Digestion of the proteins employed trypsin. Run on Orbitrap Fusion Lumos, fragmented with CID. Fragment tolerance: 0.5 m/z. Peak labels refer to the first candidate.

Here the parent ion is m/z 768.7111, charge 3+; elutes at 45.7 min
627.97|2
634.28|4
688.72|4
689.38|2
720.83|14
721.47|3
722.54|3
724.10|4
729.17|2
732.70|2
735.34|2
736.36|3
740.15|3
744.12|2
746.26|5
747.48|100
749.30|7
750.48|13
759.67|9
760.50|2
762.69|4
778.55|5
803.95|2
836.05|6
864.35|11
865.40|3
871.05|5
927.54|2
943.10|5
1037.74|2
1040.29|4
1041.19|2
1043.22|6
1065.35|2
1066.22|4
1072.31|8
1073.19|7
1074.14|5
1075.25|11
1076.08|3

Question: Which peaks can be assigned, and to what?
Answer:
y9^2+	720.83
y11^2+ +DD	836.05
b3 +(+304.21)-DVD	634.28
b4 +D	749.30
b5 +D	864.35
b5 isotope	865.40

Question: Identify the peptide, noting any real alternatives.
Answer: (+304.21)-DVDDDGEEK(+304.21)ELM(+15.99)ER
Match confidence: confident

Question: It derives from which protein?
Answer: ATP-binding cassette sub-family F member 1 (ABCF1, Q8NE71), residues 87 to 100.